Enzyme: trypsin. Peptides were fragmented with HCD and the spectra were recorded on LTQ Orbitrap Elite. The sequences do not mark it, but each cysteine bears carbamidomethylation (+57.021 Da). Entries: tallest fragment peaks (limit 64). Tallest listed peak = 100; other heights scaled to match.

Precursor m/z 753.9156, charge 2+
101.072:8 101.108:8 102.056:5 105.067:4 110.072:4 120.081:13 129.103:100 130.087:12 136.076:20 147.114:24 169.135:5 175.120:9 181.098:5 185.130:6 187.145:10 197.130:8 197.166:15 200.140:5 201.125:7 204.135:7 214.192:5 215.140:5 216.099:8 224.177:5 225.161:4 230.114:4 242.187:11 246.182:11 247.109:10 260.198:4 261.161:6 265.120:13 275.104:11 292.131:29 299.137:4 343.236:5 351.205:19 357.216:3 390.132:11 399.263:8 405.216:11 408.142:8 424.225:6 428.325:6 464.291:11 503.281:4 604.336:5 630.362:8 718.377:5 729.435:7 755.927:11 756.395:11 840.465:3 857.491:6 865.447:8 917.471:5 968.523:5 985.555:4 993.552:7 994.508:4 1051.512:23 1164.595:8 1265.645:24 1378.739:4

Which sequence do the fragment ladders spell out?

Precursor m/z = 753.9156, charge = 2+, neutral mass = 1505.817 Da.

In the y series, reading runs from the C-terminus and begins at water plus a proton (19.018):
y1 147.114: +128.096 = K
y2 246.182: +99.068 = V
y4 503.281: +257.099 = a gap that could be A + W, or C(+57.02) + P, or E + Q
y5 604.336: +101.055 = T
y6 718.377: +114.041 = N
y7 865.447: +147.070 = F
y? 1051.512: +186.065 = a gap that could be W, or A + D, or E + G
y? 1164.595: +113.083 = L/I
y? 1265.645: +101.050 = T
y? 1378.739: +113.094 = L/I
The last y ion falls 128.08 short of MH+, which corresponds to K

b-ion series, N-terminus onward, starting at 1.007 (a proton):
b2 242.187: +241.180 = a gap that could be K + L/I
b3 343.236: +101.049 = T

Partial sequence: KLTL{186.065}FNT{257.099}VK. Any L could be I.

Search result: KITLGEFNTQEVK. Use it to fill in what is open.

GE weighs 186.064, for the gap of 186.065.
QE weighs 257.101, for the gap of 257.099.
The peptide's calculated mass is 1505.809 Da.

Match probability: 99%
Labelled peaks: 101.072 (Q immonium) | 101.108 (a1) | 102.056 (E immonium) | 120.081 (F immonium) | 129.103 (y1-H2O) | 130.087 (y1-NH3) | 147.114 (y1) | 214.192 (a2) | 224.177 (b2-H2O) | 225.161 (b2-NH3) | 242.187 (b2) | 246.182 (y2) | 343.236 (b3) | 357.216 (y3-H2O) | 424.225 (y7-H2O(2+)) | 503.281 (y4) | 604.336 (y5) | 718.377 (y6) | 865.447 (y7) | 1051.512 (y9) | 1164.595 (y10) | 1265.645 (y11) | 1378.739 (y12)